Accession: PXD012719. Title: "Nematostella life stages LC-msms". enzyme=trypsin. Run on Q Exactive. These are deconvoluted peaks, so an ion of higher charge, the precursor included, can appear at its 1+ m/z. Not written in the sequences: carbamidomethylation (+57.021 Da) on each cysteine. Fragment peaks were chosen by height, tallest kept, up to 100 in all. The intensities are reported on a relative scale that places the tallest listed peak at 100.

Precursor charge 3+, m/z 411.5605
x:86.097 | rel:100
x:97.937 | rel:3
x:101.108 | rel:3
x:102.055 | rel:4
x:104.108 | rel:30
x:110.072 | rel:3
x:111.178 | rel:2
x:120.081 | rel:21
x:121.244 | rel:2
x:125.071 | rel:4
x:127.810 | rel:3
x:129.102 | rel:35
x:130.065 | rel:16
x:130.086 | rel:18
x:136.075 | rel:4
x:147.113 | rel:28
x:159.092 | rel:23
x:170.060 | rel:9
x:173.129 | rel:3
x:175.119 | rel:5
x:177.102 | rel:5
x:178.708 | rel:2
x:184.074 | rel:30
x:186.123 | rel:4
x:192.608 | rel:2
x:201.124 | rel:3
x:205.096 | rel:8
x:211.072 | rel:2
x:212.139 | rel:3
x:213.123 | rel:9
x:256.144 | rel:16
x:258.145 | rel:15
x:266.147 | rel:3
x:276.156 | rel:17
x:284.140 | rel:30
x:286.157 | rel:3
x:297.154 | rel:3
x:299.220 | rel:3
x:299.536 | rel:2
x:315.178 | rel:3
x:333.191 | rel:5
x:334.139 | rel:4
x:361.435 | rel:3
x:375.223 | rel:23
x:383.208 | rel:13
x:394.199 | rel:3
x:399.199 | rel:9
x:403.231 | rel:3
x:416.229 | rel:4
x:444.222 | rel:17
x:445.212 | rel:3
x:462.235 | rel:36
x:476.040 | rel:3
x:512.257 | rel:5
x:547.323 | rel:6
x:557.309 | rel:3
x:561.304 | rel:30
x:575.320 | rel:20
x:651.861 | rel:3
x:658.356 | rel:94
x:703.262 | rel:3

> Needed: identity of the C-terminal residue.
Lysine, K.

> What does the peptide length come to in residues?
10 residues in total.

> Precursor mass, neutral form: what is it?
(m/z − 1.00728) × 3 = 1231.660 Da.

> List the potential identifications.
KGFELPWVEK
Reliability: almost certain

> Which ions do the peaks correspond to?
L/I immonium at 86.097, y5 at 658.356, b4 at 462.235, y1-H2O at 129.102, int. PW at 284.140, y4 at 561.304, y1 at 147.113, W immonium at 159.092, y3 at 375.223, F immonium at 120.081, b5 at 575.320, y1-NH3 at 130.086, b4-H2O at 444.222, y2 at 276.156, int. PW-CO at 256.144, y2-H2O at 258.145, int. PWV at 383.208, int. GF at 205.096, a5 at 547.323, int. GF-CO at 177.102, b3 at 333.191, int. GFE at 334.139, E immonium at 102.055, b2 at 186.123, b5-H2O at 557.309, b4-NH3 at 445.212, b3-H2O at 315.178, int. WV at 286.157, a1 at 101.108

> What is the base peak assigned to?
m/z 86.097 is L/I immonium: the immonium ion of leucine or isoleucine.